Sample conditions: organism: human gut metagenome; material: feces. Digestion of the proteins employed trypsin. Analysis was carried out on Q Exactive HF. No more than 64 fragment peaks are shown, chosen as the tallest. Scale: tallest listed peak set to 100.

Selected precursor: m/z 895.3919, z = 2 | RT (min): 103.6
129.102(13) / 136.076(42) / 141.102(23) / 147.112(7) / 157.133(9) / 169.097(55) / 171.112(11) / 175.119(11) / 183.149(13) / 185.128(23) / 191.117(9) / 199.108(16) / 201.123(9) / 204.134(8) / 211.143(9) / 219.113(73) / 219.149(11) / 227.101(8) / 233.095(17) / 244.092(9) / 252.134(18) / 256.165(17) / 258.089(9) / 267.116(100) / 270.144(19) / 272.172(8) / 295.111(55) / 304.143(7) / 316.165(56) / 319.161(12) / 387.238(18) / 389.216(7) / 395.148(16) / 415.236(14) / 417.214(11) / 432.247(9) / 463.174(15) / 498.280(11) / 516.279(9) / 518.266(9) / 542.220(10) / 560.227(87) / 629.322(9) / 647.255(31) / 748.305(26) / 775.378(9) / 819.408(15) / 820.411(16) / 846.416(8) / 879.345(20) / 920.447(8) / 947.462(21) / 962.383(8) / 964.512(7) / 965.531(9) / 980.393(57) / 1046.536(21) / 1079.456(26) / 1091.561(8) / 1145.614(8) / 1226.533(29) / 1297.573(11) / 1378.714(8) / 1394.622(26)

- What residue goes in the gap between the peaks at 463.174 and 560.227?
  Peak-to-peak difference 97.053; matches proline (P), residue mass 97.053.

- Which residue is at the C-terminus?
  Phenylalanine (F)

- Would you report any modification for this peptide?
  Yes; carbamidomethylation on C13.

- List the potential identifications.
  - YMTPAFVTMTSPC(+57.02)HF | 99%

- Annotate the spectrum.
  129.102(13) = ? / 136.076(42) = imm Y / 141.102(23) = internal PA-CO / 147.112(7) = ? / 157.133(9) = ? / 169.097(55) = internal PA / 171.112(11) = internal TP-CO / 175.119(11) = ? / 183.149(13) = ? / 185.128(23) = ? / 191.117(9) = internal AF-CO / 199.108(16) = internal TP / 201.123(9) = internal VT / 204.134(8) = ? / 211.143(9) = ? / 219.113(73) = internal AF / 219.149(11) = ? / 227.101(8) = ? / 233.095(17) = internal MT / 244.092(9) = ? / 252.134(18) = internal TPA-H2O / 256.165(17) = ? / 258.089(9) = internal PC(+57.02) / 267.116(100) = a2 / 270.144(19) = internal TPA / 272.172(8) = ? / 295.111(55) = b2 / 304.143(7) = ? / 316.165(56) = internal PAF / 319.161(12) = ? / 387.238(18) = ? / 389.216(7) = ? / 395.148(16) = internal PC(+57.02)H / 415.236(14) = internal PAFV / 417.214(11) = internal TPAF / 432.247(9) = ? / 463.174(15) = y3 / 498.280(11) = ? / 516.279(9) = internal PAFVT / 518.266(9) = ? / 542.220(10) = y4-H2O / 560.227(87) = y4 / 629.322(9) = ? / 647.255(31) = y5 / 748.305(26) = y6 / 775.378(9) = ? / 819.408(15) = ? / 820.411(16) = ? / 846.416(8) = ? / 879.345(20) = y7 / 920.447(8) = ? / 947.462(21) = ? / 962.383(8) = y8-H2O / 964.512(7) = ? / 965.531(9) = ? / 980.393(57) = y8 / 1046.536(21) = ? / 1079.456(26) = y9 / 1091.561(8) = ? / 1145.614(8) = ? / 1226.533(29) = y10 / 1297.573(11) = y11 / 1378.714(8) = ? / 1394.622(26) = y12